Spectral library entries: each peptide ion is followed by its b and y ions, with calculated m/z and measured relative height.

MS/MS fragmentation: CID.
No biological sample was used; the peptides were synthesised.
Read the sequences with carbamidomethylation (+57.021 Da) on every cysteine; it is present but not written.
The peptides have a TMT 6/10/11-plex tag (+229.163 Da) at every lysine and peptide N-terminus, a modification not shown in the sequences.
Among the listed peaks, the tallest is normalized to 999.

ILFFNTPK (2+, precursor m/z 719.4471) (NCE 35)
(343.254; 509)[b1] (344.713; 20)[y4²⁺] (376.276; 160)[y1] (456.338; 599)[b2] (473.328; 999)[y2] (574.376; 210)[y3] (603.407; 619)[b3] (688.419; 500)[y4] (750.475; 330)[b4] (835.488; 649)[y5]
(864.518; 420)[b5] (965.566; 559)[b6] (982.556; 759)[y6] (1062.619; 10)[b7] (1095.640; 759)[y7]

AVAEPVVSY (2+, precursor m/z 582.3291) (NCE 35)
(182.081; 67)[y1] (269.113; 483)[y2] (368.182; 150)[y3] (471.313; 17)[b3] (564.303; 366)[y5] (600.355; 216)[b4] (796.477; 383)[b6] (895.545; 999)[b7] (982.577; 83)[b8]

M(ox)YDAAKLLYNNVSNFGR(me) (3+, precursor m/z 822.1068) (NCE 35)
(377.206; 30)[b1] (393.224; 10)[y3] (507.267; 20)[y4] (577.818; 60)[b6²⁺] (594.299; 90)[y5] (634.360; 140)[b7²⁺] (655.296; 180)[b3] (690.902; 140)[b8²⁺] (693.368; 50)[y6] (726.333; 50)[b4]
(772.433; 130)[b9²⁺] (797.370; 110)[b5] (807.411; 110)[y7] (829.455; 40)[b10²⁺] (834.475; 50)[y12²⁺] (869.994; 50)[y13²⁺] (886.476; 110)[b11²⁺] (905.512; 999)[y14²⁺] (921.454; 140)[y8] (936.010; 110)[b12²⁺]
(963.026; 70)[y15²⁺] (979.526; 20)[b13²⁺] (1036.548; 70)[b14²⁺] (1044.557; 180)[y16²⁺] (1084.517; 230)[y9] (1110.082; 40)[b15²⁺] (1138.593; 80)[b16²⁺] (1154.628; 260)[b6] (1197.601; 100)[y10] (1310.685; 50)[y11]

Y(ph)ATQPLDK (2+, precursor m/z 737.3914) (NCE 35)
(376.276; 999)[y1] (415.253; 10)[y5²⁺] (465.777; 30)[y6²⁺] (473.200; 310)[b1] (491.303; 120)[y2] (501.295; 20)[y7²⁺] (544.237; 140)[b2] (604.387; 50)[y3] (645.285; 140)[b3] (701.440; 929)[y4]
(773.343; 599)[b4] (829.498; 60)[y5] (870.396; 30)[b5] (930.546; 150)[y6] (983.480; 160)[b6] (1001.583; 240)[y7] (1098.507; 899)[b7]

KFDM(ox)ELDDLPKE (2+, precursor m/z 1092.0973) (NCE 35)
(505.318; 40)[y2] (587.428; 90)[b1] (602.371; 430)[y3] (715.455; 999)[y4] (734.497; 70)[b2] (791.415; 10)[b9²⁺] (830.482; 370)[y5] (849.523; 539)[b3] (945.509; 110)[y6] (996.559; 20)[b4]
(1018.571; 240)[b11²⁺] (1058.593; 70)[y7] (1125.601; 40)[b5] (1187.636; 20)[y8] (1238.686; 30)[b6] (1334.671; 190)[y9] (1353.712; 260)[b7] (1449.698; 20)[y10] (1468.739; 559)[b8] (1581.823; 180)[b9]
(1596.766; 40)[y11]

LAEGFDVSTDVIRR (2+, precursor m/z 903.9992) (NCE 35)
(331.220; 10)[y2] (343.254; 80)[b1] (414.291; 80)[b2] (444.304; 10)[y3] (473.277; 30)[y8²⁺] (530.791; 20)[y9²⁺] (543.373; 450)[y4] (600.355; 40)[b4] (658.399; 30)[y5] (697.357; 20)[y12²⁺]
(732.876; 30)[y13²⁺] (747.424; 70)[b5] (759.447; 20)[y6] (816.943; 250)[b13²⁺] (846.479; 50)[y7] (862.451; 999)[b6] (945.548; 390)[y8] (961.519; 90)[b7] (1048.551; 30)[b8] (1060.575; 30)[y9]
(1149.599; 20)[b9] (1264.664; 509)[y11] (1363.694; 40)[b11] (1393.707; 20)[y12] (1464.744; 20)[y13] (1476.778; 40)[b12] (1632.879; 230)[b13]

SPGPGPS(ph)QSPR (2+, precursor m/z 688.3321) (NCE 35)
(272.172; 260)[y2] (317.202; 999)[b1] (327.634; 40)[y5²⁺] (359.204; 270)[y3] (376.160; 150)[y6²⁺] (404.671; 40)[y7²⁺] (414.255; 330)[b2] (453.197; 50)[y8²⁺] (471.276; 410)[b3] (481.708; 270)[y9²⁺]
(487.262; 609)[y4] (530.235; 160)[y10²⁺] (568.329; 60)[b4] (625.351; 509)[b5] (654.261; 230)[y5] (722.403; 20)[b6] (751.313; 100)[y6] (808.335; 170)[y7] (889.402; 120)[b7] (905.388; 250)[y8]
(962.409; 529)[y9] (1017.460; 60)[b8] (1059.462; 889)[y10] (1104.492; 470)[b9] (1201.545; 80)[b10]

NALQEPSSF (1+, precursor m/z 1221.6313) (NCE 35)
(344.213; 20)[b1] (415.250; 100)[b2] (437.203; 20)[y4] (528.334; 180)[b3] (656.393; 360)[b4] (785.435; 999)[b5] (882.488; 40)[b6] (969.520; 80)[b7] (1056.552; 150)[b8]

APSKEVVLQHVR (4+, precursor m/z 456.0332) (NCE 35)
(175.119; 40)[y1] (206.127; 20)[y3²⁺] (270.156; 20)[y4²⁺] (274.187; 50)[y2] (301.207; 20)[b1] (326.698; 110)[y5²⁺] (327.194; 40)[y8³⁺] (376.232; 50)[y6²⁺] (411.246; 260)[y3] (421.779; 170)[b4²⁺]
(425.767; 70)[y7²⁺] (485.292; 20)[b3] (486.300; 779)[b5²⁺] (507.642; 30)[y11³⁺] (516.648; 100)[b10³⁺] (535.834; 959)[b6²⁺] (539.305; 330)[y4] (549.671; 60)[b11³⁺] (585.368; 999)[b7²⁺] (641.910; 210)[b8²⁺]
(652.389; 270)[y5] (705.940; 110)[b9²⁺] (751.457; 80)[y6]

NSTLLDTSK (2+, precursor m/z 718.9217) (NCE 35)
(344.213; 100)[b1] (376.276; 130)[y1] (431.245; 90)[b2] (463.308; 100)[y2] (532.293; 150)[b3] (564.355; 979)[y3] (645.377; 240)[b4] (679.382; 290)[y4] (758.461; 210)[b5] (792.466; 260)[y5]
(873.488; 999)[b6] (905.551; 160)[y6] (974.536; 50)[b7] (1006.598; 120)[y7] (1061.568; 50)[b8] (1093.630; 140)[y8]

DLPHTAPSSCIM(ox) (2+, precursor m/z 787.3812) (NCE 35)
(279.137; 30)[y2] (345.197; 120)[b1] (432.742; 50)[b6²⁺] (439.168; 30)[y3] (458.281; 160)[b2] (481.269; 10)[b7²⁺] (524.785; 30)[b8²⁺] (526.200; 40)[y4] (555.334; 30)[b3] (568.301; 30)[b9²⁺]
(613.232; 10)[y5] (648.316; 270)[b10²⁺] (692.393; 310)[b4] (704.858; 559)[b11²⁺] (710.285; 859)[y6] (793.441; 140)[b5] (864.478; 999)[b6] (882.370; 70)[y8] (961.530; 20)[b7] (1019.428; 20)[y9]
(1048.562; 50)[b8] (1116.481; 70)[y10] (1135.594; 30)[b9] (1229.565; 50)[y11] (1295.625; 10)[b10] (1408.709; 10)[b11]

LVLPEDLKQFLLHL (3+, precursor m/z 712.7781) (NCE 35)
(248.168; 20)[y4²⁺] (269.161; 80)[y2] (343.254; 30)[b1] (382.245; 40)[y3] (385.732; 10)[y6²⁺] (442.323; 60)[b2] (495.329; 30)[y4] (555.407; 120)[b3] (564.361; 40)[y7²⁺] (620.903; 130)[y8²⁺]
(642.397; 30)[y5] (652.460; 30)[b4] (678.416; 40)[y9²⁺] (683.939; 140)[b8²⁺] (747.968; 170)[b9²⁺] (781.502; 20)[b5] (791.464; 20)[y11²⁺] (821.503; 260)[b10²⁺] (848.006; 20)[y12²⁺] (878.045; 509)[b11²⁺]
(896.529; 100)[b6] (897.540; 70)[y13²⁺] (934.587; 999)[b12²⁺]